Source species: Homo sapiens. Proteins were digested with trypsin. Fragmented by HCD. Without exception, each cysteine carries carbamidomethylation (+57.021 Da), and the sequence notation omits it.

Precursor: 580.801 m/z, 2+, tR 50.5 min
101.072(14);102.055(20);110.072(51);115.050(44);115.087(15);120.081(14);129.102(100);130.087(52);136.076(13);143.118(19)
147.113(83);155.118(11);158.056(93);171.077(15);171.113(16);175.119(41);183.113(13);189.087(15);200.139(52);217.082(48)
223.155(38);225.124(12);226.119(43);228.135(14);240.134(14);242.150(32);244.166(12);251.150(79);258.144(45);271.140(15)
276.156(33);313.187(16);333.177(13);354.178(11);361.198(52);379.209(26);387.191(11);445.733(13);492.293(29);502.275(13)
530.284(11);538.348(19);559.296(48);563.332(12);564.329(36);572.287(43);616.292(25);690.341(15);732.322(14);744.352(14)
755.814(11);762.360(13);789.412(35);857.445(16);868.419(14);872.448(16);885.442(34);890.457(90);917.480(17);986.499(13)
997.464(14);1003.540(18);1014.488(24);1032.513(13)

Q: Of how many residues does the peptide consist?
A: 9 amino acid residues.

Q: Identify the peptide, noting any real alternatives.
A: (+43.01)-NITVREEEK
Confidence: very strong

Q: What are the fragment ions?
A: immonium E 102.055, y1-18 129.102, y1-17 130.087, y1 147.113, b1 158.056, y2-18 258.144, b2 271.140, y2 276.156, b3-18 354.178, y3-18 387.191, y7^2+ 445.733, y8^2+ 502.275, parent-17^2+ 572.287, y5 690.341, y6 789.412, a7 857.445, b7-17 868.419, y7-18 872.448, b7 885.442, y7 890.457, b8-17 997.464, y8 1003.540, b8 1014.488

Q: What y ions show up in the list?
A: y1, y2, y5, y6, y7 and y8.

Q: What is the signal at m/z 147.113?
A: mz=147.113; ion=y1; description=the last residue (K), charge 1+

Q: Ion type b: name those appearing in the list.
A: b1, b2, b7 and b8.